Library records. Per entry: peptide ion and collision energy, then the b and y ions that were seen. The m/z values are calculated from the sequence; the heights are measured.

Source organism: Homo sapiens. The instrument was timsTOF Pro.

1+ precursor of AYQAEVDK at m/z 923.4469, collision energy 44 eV
363.166	545	b3
434.203	503	b4
490.251	999	y4
662.314	283	b6
777.341	489	b7
852.410	340	y7

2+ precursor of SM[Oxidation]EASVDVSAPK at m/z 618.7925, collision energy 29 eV
244.166	628	y2
364.117	427	b3
402.235	999	y4
435.154	510	b4
715.398	335	y7
802.430	366	y8
873.468	839	y9
1002.510	314	y10

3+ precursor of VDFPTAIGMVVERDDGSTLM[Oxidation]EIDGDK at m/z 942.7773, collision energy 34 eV
215.103	640	b2
362.171	999	b3
676.315	555	y6
744.393	760	b7
823.398	990	b15²⁺
898.404	828	y16²⁺
932.455	77	b9
945.949	973	b18²⁺
947.939	683	y17²⁺
1041.970	999	y19²⁺
1098.512	956	y20²⁺
1134.030	350	y21²⁺
1184.554	615	y22²⁺
1233.080	512	y23²⁺

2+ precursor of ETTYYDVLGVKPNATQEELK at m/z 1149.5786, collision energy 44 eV
773.299	914	b6
872.367	999	b7
1141.541	603	b10
1313.706	716	y12
1426.790	94	y13

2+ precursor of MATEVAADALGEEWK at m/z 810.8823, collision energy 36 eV
304.133	450	b3
333.192	360	y2
433.175	709	b4
462.235	297	y3
532.244	999	b5
591.277	214	y4
603.281	664	b6
648.299	955	y5
674.318	134	b7
761.383	490	y6
789.345	184	b8
832.420	109	y7
860.382	171	b9
947.447	443	y8
973.466	197	b10
1018.484	449	y9
1030.487	51	b11
1089.521	541	y10
1159.530	89	b12
1188.589	261	y11
1317.632	154	y12
1418.680	14	y13
1474.652	149	b14
1489.717	69	y14

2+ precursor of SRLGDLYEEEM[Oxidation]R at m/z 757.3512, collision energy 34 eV
322.154	929	y2
357.224	654	b3
451.197	422	y3
529.273	436	b5
580.240	999	y4
709.282	331	y5
805.420	485	b7
872.345	197	y6
934.463	239	b8
985.430	310	y7
1063.505	542	b9
1192.548	640	b10
1339.583	387	b11

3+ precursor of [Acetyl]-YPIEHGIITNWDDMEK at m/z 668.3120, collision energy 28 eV
412.168	892	y6²⁺
469.190	719	y7²⁺
533.782	612	b9²⁺
637.250	999	y5
823.329	505	y6
937.372	655	y7
1038.420	430	y8

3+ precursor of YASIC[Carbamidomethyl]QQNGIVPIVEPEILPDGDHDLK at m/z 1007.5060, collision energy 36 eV
375.224	476	y3
435.224	311	b4
448.709	393	y8²⁺
505.251	358	y9²⁺
512.283	205	y4
595.254	618	b5
626.314	456	y11²⁺
674.841	999	y12²⁺
684.331	381	y6
723.313	311	b6
739.362	692	y13²⁺
788.896	311	y14²⁺
799.358	421	y7
851.372	43	b7
893.965	669	y16²⁺
896.411	574	y8
943.499	338	y17²⁺
965.415	268	b8
1000.041	145	y18²⁺
1009.495	413	y9
1022.436	358	b9
1028.552	385	y19²⁺
1085.573	385	y20²⁺
1122.579	90	y10
1135.520	547	b10
1149.602	358	y21²⁺
1213.632	559	y22²⁺
1234.589	370	b11
1251.622	216	y11
1293.647	153	y23²⁺
1331.641	224	b12
1348.674	208	y12
1437.703	452	b26²⁺
1477.717	248	y13
1543.794	150	b14
1672.836	319	b15

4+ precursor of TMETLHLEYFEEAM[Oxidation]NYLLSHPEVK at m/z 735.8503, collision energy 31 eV
233.095	965	b2
478.231	290	b8²⁺
543.303	999	y9²⁺
696.367	632	y6
709.361	794	y12²⁺
713.329	743	b6
773.882	572	y13²⁺
809.452	461	y7
955.455	845	b8
993.469	973	y16²⁺

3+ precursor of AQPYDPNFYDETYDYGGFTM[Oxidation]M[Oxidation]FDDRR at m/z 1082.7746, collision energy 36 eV
331.220	439	y2
446.247	217	y3
460.219	312	b4
575.246	262	b5
764.321	506	y12²⁺
903.367	416	y14²⁺
933.410	258	b8
1018.412	560	y16²⁺
1157.457	999	y18²⁺
1288.012	339	y20²⁺
1307.551	475	y10
1336.539	208	y21²⁺
1394.052	181	y22²⁺
1524.110	249	y24²⁺
1527.635	81	y12

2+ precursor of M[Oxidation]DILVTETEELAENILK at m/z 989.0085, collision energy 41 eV
376.154	582	b3
489.238	708	b4
588.306	433	b5
687.404	999	y6
689.354	574	b6
818.396	472	b7
919.444	559	b8
929.530	244	y8
1058.573	362	y9
1159.620	456	y10
1389.711	142	y12
1488.779	535	y13

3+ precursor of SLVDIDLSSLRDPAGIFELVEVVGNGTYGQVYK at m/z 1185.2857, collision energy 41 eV
310.176	355	y2
409.245	984	y3
528.303	718	b5
543.764	681	y10²⁺
594.325	740	y5
643.330	429	b6
757.388	666	y6
858.436	740	y7
915.457	540	y8
965.002	562	b18²⁺
1021.544	718	b19²⁺
1029.500	333	y9
1071.078	518	b20²⁺
1086.521	666	y10
1120.583	163	y21²⁺
1135.599	688	b21²⁺
1185.134	555	b22²⁺
1185.590	999	y11
1234.668	777	b23²⁺
1284.658	414	y12
1348.711	570	b26²⁺
1622.840	259	b31²⁺

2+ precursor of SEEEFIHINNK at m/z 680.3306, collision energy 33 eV
217.082	310	b2
261.156	206	y2
346.124	264	b3
375.199	447	y3
475.167	490	b4
488.283	418	y4
622.235	411	b5
625.342	999	y5
735.320	97	b6
738.426	463	y6
872.378	251	b7
885.494	325	y7
985.463	438	b8
1014.537	118	y8
1099.505	43	b9
1143.579	154	y9
1213.548	16	b10
1272.622	108	y10